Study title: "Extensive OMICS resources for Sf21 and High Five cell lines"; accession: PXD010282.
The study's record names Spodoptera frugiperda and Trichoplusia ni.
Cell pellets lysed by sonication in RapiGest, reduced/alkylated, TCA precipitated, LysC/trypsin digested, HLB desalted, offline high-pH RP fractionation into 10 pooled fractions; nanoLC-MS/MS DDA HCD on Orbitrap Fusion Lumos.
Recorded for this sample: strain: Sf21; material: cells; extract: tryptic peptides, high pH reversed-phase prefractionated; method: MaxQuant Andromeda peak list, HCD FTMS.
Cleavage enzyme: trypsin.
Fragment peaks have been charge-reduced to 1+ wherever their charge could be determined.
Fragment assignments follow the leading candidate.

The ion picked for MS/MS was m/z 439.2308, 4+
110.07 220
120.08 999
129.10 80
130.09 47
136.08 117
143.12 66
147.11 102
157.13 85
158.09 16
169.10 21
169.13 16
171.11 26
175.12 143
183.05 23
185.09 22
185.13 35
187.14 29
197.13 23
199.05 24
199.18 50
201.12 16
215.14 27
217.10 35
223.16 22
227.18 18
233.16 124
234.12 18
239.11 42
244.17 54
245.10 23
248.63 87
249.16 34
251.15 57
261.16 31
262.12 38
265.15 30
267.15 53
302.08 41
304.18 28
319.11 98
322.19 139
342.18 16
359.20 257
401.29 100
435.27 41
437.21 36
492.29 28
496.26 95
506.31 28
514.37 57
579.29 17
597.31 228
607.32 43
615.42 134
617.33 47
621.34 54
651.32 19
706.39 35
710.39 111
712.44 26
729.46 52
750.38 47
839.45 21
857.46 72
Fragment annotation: 110.07: imm(H), 120.08: imm(F), 157.13: a2, 158.09: y1-NH3, 175.12: y1, 185.09: int(PS), 185.13: b2, 187.14: int(LT-CO), 197.13: int(LT-H2O), 215.14: int(LT), 223.16: int(LH-CO), 233.16: int(FL-CO), 239.11: int(TH), 248.63: y4^2, 251.15: int(LH), 261.16: int(FL), 304.18: b3-H2O, 322.19: b3, 342.18: y3-NH3, 359.20: y3, 435.27: b4, 437.21: int(HLAD), 496.26: y4, 506.31: b5, 597.31: y5, 621.34: b6, 651.32: y11-H2O^2, 710.39: y6, 750.38: b7, 839.45: y7-H2O, 857.46: y7
Match: ALHLADEFFLTHPSR
Posterior probability: 99%
Mods: none; Theoretical neutral mass: 1752.8948 Da; Share of listed intensity explained: 67%; Cleavages seen: 12 of 14; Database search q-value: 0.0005; Protein: Sister chromatid cohesion protein PDS5 homolog B isoform X1 (LOC118277747, A0A9R0ER79); Protein positions: 50-64; Species: Spodoptera frugiperda; Neutral mass: 1752.894 Da; Cleavage: one end was not made by the enzyme